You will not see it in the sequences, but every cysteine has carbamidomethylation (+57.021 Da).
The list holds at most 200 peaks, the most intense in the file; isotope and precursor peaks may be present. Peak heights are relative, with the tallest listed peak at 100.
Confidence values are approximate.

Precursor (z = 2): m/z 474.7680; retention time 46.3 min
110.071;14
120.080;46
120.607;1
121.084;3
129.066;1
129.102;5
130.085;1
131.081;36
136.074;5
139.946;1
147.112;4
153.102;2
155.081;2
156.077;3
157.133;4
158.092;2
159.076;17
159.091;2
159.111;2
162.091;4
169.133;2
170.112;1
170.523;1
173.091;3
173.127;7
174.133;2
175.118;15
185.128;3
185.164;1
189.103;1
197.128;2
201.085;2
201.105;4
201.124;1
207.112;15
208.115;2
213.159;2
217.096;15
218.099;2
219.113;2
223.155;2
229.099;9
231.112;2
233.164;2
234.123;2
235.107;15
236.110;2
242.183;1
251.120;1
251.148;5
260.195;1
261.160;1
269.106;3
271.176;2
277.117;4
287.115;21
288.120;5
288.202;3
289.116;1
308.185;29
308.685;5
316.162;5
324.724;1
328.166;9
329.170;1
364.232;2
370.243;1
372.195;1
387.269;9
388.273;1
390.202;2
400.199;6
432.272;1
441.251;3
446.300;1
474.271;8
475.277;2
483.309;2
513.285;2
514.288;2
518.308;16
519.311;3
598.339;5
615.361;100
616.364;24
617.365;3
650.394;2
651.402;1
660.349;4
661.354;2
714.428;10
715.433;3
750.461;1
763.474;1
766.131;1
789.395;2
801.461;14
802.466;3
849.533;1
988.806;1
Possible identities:
1. FSVPMVLR 99%
Modified residues: none; Chemical formula: C44H73N11O10S; Mass error: -5.1 ppm; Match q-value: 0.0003; Stretches of unproven order: none
Assigned peaks:
  120.080 F immonium
  121.084 F immonium isotope
  158.092 y1-NH3
  169.133 VP-CO internal
  175.118 y1
  185.164 VL-CO internal
  197.128 VP internal
  201.105 PM-CO internal
  207.112 a2
  208.115 a2 isotope
  213.159 VL internal
  217.096 b2-H2O
  218.099 b2-H2O isotope
  229.099 PM internal
  235.107 b2
  236.110 b2 isotope
  271.176 y2-NH3
  288.202 y2
  308.185 y5++
  308.685 y5++ isotope
  316.162 b3-H2O
  328.166 VPM internal
  329.170 VPM internal isotope
  370.243 y3-NH3
  387.269 y3
  388.273 y3 isotope
  441.251 PMVL internal
  518.308 y4
  519.311 y4 isotope
  598.339 y5-NH3
  615.361 y5
  616.364 y5 isotope
  617.365 y5 2nd isotope
  714.428 y6
  715.433 y6 isotope
  801.461 y7
  802.466 y7 isotope

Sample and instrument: Protease: trypsin. For these measurements the instrument was Orbitrap Exploris 480 and fragmentation was done by HCD.